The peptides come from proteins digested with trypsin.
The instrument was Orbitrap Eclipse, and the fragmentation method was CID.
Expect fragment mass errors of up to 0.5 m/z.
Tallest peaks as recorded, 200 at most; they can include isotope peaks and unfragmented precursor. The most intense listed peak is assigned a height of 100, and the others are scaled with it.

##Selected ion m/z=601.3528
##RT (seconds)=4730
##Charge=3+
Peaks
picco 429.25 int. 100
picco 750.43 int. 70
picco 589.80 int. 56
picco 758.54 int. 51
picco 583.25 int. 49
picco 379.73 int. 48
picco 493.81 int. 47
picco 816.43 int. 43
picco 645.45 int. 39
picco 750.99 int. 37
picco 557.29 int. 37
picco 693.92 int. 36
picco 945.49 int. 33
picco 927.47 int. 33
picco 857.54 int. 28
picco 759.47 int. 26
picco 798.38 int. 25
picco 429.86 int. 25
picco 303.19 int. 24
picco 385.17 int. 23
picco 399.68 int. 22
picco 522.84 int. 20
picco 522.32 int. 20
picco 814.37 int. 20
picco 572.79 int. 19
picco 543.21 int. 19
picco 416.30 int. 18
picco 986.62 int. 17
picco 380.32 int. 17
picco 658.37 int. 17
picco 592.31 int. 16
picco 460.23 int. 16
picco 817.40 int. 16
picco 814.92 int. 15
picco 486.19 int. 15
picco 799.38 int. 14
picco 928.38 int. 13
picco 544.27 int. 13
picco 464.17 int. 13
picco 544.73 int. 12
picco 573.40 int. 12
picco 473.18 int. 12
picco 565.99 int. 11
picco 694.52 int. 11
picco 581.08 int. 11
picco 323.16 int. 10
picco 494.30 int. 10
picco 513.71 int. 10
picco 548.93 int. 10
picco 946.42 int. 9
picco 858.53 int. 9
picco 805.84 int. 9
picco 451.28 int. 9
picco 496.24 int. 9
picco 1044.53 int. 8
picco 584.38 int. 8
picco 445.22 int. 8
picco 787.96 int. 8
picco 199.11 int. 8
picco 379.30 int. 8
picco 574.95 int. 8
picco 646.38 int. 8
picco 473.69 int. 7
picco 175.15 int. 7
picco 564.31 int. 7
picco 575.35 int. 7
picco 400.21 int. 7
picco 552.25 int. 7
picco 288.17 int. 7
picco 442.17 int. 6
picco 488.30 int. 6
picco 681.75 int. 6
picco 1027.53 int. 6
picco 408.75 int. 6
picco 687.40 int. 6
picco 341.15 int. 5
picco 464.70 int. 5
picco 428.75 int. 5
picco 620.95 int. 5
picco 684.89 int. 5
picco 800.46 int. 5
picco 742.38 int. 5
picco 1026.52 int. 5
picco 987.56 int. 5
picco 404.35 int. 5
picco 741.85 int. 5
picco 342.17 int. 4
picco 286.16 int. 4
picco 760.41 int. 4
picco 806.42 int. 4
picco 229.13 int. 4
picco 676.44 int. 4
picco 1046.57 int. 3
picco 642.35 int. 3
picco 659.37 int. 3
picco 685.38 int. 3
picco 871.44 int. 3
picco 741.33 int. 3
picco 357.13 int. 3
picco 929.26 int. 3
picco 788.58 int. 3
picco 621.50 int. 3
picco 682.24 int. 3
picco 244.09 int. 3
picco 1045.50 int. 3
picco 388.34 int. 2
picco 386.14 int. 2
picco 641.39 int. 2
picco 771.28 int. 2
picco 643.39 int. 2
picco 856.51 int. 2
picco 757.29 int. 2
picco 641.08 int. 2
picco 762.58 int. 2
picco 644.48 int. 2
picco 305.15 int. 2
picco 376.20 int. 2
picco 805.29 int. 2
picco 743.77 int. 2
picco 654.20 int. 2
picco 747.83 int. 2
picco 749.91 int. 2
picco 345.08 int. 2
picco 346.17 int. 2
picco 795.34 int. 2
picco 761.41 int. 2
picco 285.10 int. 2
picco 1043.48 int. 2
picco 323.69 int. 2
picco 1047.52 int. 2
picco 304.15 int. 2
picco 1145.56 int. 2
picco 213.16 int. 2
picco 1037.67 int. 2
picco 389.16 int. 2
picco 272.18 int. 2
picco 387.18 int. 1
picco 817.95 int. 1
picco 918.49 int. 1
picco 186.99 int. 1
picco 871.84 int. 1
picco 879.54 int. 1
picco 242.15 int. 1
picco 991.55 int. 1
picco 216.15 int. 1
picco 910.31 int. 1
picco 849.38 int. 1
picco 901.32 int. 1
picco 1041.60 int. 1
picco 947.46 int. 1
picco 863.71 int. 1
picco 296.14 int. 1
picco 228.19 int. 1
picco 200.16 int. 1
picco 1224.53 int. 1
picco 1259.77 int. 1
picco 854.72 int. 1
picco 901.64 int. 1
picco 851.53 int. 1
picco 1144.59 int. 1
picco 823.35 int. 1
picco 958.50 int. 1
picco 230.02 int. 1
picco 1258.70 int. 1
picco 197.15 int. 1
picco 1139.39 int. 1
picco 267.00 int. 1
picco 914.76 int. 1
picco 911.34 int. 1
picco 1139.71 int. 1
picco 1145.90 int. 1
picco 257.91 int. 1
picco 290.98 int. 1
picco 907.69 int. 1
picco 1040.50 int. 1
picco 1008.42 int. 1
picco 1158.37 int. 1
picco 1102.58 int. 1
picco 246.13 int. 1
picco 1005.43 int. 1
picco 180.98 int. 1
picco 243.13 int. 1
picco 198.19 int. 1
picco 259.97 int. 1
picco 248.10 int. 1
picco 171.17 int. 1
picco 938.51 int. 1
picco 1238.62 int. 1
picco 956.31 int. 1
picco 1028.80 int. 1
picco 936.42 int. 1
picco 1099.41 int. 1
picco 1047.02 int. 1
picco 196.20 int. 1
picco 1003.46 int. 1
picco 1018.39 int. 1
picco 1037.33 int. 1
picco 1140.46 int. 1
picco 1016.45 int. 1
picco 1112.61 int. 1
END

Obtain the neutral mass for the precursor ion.
1801.037 Da, found by subtracting 1.00728 from the m/z and multiplying the difference by 3.

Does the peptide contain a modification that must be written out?
Yes, record a TMTpro tag on the N-terminus.

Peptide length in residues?
13 residues.

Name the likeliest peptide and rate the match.
(tmtpro)-VLQIVEGTNQIQR
Match confidence: 0.99

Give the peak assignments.
750.43 = b11²⁺; 758.54 = b4; 493.81 = b6²⁺; 816.43 = y7; 645.45 = b3; 693.92 = b10²⁺; 945.49 = y8; 857.54 = b5; 303.19 = y2; 399.68 = y7-H2O²⁺; 522.32 = b7²⁺; 814.37 = b12²⁺; 572.79 = b8²⁺; 416.30 = y3; 986.62 = b6; 380.32 = y6²⁺; 658.37 = y5; 817.40 = y7 13C; 473.18 = y8²⁺; 946.42 = y8 13C; 858.53 = b5 13C; 1044.53 = y9; 646.38 = b3 13C; 175.15 = y1; 1027.53 = y9-NH3; 408.75 = y7²⁺; 987.56 = b6 13C; 404.35 = b1; 286.16 = y2-NH3; 659.37 = y5 13C; 1045.50 = y9 13C; 641.39 = y5-NH3

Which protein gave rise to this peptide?
Butyryl-CoA dehydrogenase (KY5_1171c, A0A291Q396), residues 365 to 377 (not unique: other genes encoding it, 1).

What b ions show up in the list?
b1, b3, b4, b5, b6, b7, b8, b10, b11 and b12.

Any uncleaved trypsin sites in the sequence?
None were missed.

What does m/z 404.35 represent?
Peak m/z 404.35 -> b1: the first residue (V), charge 1+.